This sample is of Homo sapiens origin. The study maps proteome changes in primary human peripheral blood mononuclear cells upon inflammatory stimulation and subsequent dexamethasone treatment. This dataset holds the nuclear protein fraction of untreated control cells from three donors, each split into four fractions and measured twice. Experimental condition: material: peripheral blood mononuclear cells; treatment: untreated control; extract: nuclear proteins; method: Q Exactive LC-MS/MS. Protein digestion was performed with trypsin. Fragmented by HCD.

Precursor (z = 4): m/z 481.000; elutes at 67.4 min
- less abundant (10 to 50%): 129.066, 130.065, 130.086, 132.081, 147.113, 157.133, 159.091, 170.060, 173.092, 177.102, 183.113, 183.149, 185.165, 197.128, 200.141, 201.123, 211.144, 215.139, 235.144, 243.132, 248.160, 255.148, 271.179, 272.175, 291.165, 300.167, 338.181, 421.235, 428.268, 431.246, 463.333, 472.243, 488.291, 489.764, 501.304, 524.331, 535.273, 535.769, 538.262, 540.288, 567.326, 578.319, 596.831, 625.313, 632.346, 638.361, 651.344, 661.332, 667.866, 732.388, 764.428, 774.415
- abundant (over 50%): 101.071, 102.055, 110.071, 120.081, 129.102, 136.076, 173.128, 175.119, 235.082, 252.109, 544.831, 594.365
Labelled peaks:
a2: 101.07
Imm-E: 102.06
Imm-H: 110.07
b2: 129.07
y1: 175.12
y7^2: 421.24
y3: 428.27
y8^2: 489.76
y9^2: 540.29
y10^2: 596.83
y11^2: 632.35
y12^2: 667.87
y13^2: 732.39
Top candidate: GAESLEAALTHNAEVPRR
Conf.: fairly high, 90%
PTMs: none
Formula: C80H133N27O28
Bonds covered: 10 of 17
Protein's organism: Homo sapiens